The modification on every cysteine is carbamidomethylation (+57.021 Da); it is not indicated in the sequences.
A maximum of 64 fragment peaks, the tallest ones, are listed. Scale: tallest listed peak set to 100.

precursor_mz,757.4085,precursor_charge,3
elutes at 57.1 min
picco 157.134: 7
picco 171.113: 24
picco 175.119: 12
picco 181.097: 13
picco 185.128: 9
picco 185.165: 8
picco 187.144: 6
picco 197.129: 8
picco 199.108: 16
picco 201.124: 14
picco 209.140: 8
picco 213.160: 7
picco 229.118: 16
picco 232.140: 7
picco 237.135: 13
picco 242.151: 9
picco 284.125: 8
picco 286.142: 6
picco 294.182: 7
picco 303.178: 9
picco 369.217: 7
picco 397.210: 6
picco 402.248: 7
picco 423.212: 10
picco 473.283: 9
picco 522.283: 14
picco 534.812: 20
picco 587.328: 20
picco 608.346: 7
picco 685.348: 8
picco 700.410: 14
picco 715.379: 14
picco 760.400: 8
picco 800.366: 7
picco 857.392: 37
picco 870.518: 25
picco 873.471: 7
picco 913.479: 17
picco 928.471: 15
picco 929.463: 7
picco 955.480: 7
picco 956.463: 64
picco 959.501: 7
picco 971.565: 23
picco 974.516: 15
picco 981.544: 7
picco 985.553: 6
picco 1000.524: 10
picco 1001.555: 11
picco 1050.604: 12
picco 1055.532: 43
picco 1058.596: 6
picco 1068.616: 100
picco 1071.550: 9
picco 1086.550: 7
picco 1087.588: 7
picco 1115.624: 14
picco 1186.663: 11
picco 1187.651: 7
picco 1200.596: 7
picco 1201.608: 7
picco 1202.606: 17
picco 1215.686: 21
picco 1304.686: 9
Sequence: HVWVYDGVVFPTIGLNAVAGR
Est. probability: 99%
Explained intensity: 65%
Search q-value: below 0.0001
Source protein: Amidohydrolase-related domain-containing protein (FRAAL3131, Q0RL30)
Position in protein: 29-49
Organism: Frankia alni
Measured neutral mass: 2269.204 Da
Order not shown by the fragments: H1-V2, I13-G14
Assignments: 171.113 (internal-IG), 175.119 (y1), 181.097 (internal-PT-H2O), 199.108 (internal-PT), 209.140 (a2), 232.140 (y2), 237.135 (b2), 242.151 (internal-AVA), 303.178 (y3), 402.248 (y4), 423.212 (b3), 473.283 (y5), 522.283 (b4), 534.812 (y11^2+), 587.328 (y6), 608.346 (y12^2+), 685.348 (b5), 700.410 (y7), 800.366 (b6), 857.392 (b7), 870.518 (y9), 928.471 (a8), 956.463 (b8), 971.565 (y10), 1050.604 (y11-H2O), 1055.532 (b9), 1068.616 (y11), 1202.606 (b10), 1215.686 (y12)

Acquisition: The sample was taken from Frankia alni ACN14a. The sample: strain: ACN14a. Enzymatic digestion was performed using trypsin. Which instrument? Q Exactive.